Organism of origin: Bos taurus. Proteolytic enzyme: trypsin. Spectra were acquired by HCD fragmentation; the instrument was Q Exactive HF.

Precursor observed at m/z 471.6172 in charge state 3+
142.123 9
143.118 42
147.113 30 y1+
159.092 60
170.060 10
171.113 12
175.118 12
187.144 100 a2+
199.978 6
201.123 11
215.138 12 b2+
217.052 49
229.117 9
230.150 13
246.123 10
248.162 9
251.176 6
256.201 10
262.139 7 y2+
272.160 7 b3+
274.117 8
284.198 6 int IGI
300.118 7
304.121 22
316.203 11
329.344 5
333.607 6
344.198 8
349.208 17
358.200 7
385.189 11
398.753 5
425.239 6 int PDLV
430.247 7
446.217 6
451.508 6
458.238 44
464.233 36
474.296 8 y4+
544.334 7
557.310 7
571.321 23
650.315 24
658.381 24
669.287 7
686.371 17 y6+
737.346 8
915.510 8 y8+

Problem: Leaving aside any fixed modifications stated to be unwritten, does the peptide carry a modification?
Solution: No, there is none to report.

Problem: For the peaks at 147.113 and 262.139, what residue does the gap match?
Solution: A residue mass of 115.027, that of aspartate (D), matches the observed gap of 115.026.

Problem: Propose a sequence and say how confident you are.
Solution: TIGILTKPDLVDK - almost certain, 99%

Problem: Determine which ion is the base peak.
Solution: m/z 187.144 corresponds to a2+, i.e. the first 2 residues (TI), charge 1+, minus CO.

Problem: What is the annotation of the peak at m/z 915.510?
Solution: The annotation at m/z 915.510 is y8+, which stands for the last 8 residues (TKPDLVDK), charge 1+.